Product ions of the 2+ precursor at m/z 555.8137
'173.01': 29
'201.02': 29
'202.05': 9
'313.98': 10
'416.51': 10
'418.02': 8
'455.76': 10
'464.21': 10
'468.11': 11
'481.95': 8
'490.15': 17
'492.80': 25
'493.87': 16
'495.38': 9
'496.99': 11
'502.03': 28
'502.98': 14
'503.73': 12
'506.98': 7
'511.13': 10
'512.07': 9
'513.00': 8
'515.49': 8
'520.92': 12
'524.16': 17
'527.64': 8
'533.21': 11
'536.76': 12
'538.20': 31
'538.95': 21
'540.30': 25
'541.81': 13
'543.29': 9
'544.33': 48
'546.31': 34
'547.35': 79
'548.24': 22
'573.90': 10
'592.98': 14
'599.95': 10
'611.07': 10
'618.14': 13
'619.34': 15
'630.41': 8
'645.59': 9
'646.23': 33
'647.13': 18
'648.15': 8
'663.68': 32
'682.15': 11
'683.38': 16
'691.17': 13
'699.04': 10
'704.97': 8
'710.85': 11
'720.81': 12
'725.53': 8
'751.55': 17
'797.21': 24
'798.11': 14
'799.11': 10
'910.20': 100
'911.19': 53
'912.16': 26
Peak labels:
ion	m/z
y4	464.21
y5 +F	611.07
y6 +A	682.15
y7 +D	797.21
y8 +L	910.20
y8 2+	455.76
b2 +TV	201.02
b3 +L	313.98
a2	173.01
y7 iso1	798.11
y8 iso1	911.19
Top hit: TVLDAFFLGK - almost certain
Elemental formula: C54H83N11O14 | Calculated monoisotopic mass: 1109.6121 Da | Precursor error: +0.7 ppm | Cleavages seen: 5 of 9 | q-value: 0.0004

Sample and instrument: Cleaved with trypsin. Ion dissociation was performed by CID. Fragments were measured at unit resolution, so match them within 0.5 m/z.